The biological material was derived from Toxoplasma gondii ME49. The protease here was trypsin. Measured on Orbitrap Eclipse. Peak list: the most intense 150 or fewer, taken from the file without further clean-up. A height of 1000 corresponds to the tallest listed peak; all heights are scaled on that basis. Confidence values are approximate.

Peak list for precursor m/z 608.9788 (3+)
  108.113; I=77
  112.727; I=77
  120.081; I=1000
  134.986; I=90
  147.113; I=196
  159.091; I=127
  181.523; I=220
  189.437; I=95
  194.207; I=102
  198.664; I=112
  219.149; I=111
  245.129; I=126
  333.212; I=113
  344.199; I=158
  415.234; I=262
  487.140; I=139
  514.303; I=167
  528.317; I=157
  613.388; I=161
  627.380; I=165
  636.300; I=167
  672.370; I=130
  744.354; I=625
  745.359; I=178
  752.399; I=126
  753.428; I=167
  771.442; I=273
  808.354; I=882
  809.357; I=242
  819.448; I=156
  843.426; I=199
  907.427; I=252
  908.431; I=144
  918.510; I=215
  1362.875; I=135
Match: VPFVAISGFVGDNM[Oxidation]VEK (near certain, 98%)
Mods: oxidation on M14; Chemical formula: C83H129N19O25S; Precursor mass error: +1.0 ppm; Share of listed intensity explained: 74%; Backbone bonds with an ion: 8 of 16
Explained peaks: imm(F) (120.08); y(1) (147.11); internal-PF (245.13); b(3) (344.20); internal-PFVA (415.23); b(5) (514.30); internal-PFVAI (528.32); b(6) (627.38); y(5) (636.30); y(7)-64 (744.35); y(7)-64 iso1 (745.36); b(8)-18 (753.43); b(8) (771.44); y(7) (808.35); y(7) iso1 (809.36); y(8)-64 (843.43); y(8) (907.43); y(8) iso1 (908.43); b(9) (918.51)